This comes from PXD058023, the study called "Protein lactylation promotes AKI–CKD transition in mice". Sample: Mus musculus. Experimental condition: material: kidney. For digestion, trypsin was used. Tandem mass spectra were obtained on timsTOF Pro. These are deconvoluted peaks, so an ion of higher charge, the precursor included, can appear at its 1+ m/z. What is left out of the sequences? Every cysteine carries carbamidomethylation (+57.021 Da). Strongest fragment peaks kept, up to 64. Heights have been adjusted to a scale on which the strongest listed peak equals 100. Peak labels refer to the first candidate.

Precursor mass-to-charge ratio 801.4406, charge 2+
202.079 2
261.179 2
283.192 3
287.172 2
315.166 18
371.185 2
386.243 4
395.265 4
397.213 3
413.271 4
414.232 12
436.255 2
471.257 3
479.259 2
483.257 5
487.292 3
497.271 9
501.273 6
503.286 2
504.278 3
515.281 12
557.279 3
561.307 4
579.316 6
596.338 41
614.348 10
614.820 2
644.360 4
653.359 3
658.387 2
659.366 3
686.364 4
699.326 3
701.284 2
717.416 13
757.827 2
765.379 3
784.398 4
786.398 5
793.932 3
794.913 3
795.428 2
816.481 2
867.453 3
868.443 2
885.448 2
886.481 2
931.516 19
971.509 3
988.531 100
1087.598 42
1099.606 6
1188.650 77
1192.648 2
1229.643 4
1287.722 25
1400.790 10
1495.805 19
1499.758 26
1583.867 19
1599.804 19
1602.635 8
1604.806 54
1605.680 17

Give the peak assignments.
y8 at 988.531; y10 at 1188.650; y9 at 1087.598; b6-H2O at 596.338; y11 at 1287.722; y7 at 931.516; b3 at 315.166; y5 at 717.416; b5 at 515.281; b4 at 414.232; y12 at 1400.790; b6 at 614.348; b5-H2O at 497.271; b10 at 1099.606; b8 at 786.398; y11++ at 644.360; b7-H2O at 653.359; y8-NH3 at 971.509; b4-NH3 at 397.213; b9-H2O at 867.453; y6 at 816.481; y4 at 503.286; a3 at 287.172; b11++ at 614.820; b2 at 202.079; b9-NH3 at 868.443

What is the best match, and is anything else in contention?
SNIVTVGDVK(hib)EINK
Probability: 90%

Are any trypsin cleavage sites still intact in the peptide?
None present.